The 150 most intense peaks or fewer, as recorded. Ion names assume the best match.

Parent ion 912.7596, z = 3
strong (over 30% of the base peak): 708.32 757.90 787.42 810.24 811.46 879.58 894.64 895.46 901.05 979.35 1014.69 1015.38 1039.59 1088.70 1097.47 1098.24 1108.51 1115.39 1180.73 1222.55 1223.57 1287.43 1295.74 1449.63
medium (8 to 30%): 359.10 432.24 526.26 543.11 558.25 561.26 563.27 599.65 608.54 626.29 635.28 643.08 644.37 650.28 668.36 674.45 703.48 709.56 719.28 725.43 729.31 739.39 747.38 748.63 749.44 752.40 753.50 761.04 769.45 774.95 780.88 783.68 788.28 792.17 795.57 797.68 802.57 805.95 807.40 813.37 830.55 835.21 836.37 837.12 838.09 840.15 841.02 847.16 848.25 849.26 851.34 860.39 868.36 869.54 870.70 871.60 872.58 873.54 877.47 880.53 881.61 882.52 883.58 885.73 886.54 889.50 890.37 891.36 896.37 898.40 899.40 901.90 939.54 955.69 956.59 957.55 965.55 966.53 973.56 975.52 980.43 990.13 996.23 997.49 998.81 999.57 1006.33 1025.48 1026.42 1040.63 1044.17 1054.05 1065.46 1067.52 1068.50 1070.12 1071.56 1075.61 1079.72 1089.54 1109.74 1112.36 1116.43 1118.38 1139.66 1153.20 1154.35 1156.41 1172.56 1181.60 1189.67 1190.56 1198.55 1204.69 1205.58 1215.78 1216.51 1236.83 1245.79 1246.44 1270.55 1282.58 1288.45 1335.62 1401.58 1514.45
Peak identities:
  359.10 b3
  432.24 y4
  543.11 b5
  561.26 y5
  644.37 b12++
  668.36 y12++
  708.32 y6
  725.43 y13++
  757.90 b14++
  761.04 y14++
  787.42 b7
  788.28 b7 isotope
  807.40 y7
  847.16 y16++
  879.58 b16++
  965.55 b18++
  975.52 y18++
  979.35 y9
  980.43 y9 isotope
  1015.38 b19++
  1088.70 b20++
  1097.47 y20++
  1108.51 y10
  1115.39 b10
  1116.43 b10 isotope
  1153.20 b21++
  1189.67 y22++
  1216.51 b11
  1222.55 y11
  1223.57 y11 isotope
  1287.43 b12
  1288.45 b12 isotope
  1295.74 b24++
  1335.62 y12
  1401.58 b13
  1449.63 y13
Top candidate: QTEPSPFEQATANLNEGDVFEGEVK, 99%
Modified residues: none
Molecular formula: C118H178N30O45
Monoisotopic mass: 2735.2562 Da
Matched intensity: 34%
Precursor neutral mass: 2735.257 Da
Order taken from the database: Q1-E3, P4-S5, P6-F7, E8-Q9, G17-D18, G22-V24

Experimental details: Proteolysis was carried out with trypsin. Fragmentation was carried out by CID, with LTQ Orbitrap Velos as the instrument. Low-resolution MS/MS; allow 0.5 m/z on fragment masses.